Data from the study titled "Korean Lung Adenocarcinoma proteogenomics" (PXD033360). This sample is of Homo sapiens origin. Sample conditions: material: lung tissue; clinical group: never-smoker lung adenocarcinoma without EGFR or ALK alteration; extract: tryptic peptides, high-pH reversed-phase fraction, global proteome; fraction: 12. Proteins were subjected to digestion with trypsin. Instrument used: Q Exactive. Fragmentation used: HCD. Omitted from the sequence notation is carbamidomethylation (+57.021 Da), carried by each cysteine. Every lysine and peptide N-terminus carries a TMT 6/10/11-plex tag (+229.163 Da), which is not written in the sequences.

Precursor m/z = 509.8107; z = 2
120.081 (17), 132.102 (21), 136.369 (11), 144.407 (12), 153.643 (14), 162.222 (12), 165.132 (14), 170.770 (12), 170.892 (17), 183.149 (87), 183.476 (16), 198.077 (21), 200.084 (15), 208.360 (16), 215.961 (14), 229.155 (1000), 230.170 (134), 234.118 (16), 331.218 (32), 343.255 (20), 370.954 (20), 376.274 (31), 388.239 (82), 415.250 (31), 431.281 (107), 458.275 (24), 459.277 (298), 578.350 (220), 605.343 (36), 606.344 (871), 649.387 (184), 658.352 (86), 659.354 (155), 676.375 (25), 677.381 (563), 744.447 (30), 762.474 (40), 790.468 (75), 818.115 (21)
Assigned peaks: 132.102 -> y1; 229.155 -> y2; 331.218 -> b1; 388.239 -> b2; 459.277 -> b3; 606.344 -> b4; 677.381 -> b5; 790.468 -> b6; 431.281 -> a3; 578.350 -> a4; 649.387 -> a5; 762.474 -> a6; 120.081 -> Imm-F; 230.170 -> whole tag
Peptide matches:
  TGAFALPI [99%]
Modifications: only the fixed ones
Formula: C46[13C]4H80N9[15N]O12
Precursor mass error: +0.7 ppm
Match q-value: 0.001
Protein: Probable ATP-dependent RNA helicase DDX47 (DDX47, Q9H0S4)
Residues: 75-82